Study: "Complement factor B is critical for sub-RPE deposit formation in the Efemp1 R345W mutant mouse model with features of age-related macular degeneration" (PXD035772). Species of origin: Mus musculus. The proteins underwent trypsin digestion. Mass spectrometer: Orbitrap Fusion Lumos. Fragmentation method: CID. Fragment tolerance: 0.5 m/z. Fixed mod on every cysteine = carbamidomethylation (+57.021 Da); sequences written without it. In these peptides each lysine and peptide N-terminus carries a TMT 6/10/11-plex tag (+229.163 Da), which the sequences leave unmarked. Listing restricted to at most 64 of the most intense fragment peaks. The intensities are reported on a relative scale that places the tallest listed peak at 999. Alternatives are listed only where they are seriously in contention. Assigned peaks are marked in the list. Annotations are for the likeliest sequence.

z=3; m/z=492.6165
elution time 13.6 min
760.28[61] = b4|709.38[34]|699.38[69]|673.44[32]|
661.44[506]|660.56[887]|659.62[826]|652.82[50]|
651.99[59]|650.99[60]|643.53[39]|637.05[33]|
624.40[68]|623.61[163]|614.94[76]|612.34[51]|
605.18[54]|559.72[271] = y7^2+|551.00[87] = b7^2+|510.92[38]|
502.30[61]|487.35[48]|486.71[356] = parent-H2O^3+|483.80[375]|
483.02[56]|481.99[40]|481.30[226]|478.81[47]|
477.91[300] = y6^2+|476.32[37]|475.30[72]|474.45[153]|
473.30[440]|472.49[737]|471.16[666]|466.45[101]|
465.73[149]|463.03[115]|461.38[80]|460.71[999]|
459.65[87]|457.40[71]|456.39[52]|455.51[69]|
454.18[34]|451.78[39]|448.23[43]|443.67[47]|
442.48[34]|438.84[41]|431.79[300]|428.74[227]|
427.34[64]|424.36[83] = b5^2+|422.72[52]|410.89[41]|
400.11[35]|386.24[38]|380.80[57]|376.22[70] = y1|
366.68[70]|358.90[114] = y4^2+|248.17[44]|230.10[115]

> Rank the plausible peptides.
EYTHSRPK
Certainty: 0.99

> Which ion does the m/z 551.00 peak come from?
That peak, m/z 551.00, is b7^2+: the first 7 residues (EYTHSRP), charge 2+.

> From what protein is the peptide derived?
Tumor necrosis factor alpha-induced protein 8-like protein 2 (Tnfaip8l2, Q9D8Y7), residues 48 to 55.

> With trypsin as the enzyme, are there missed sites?
The peptide contains none.

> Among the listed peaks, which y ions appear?
y1, y4, y6 and y7.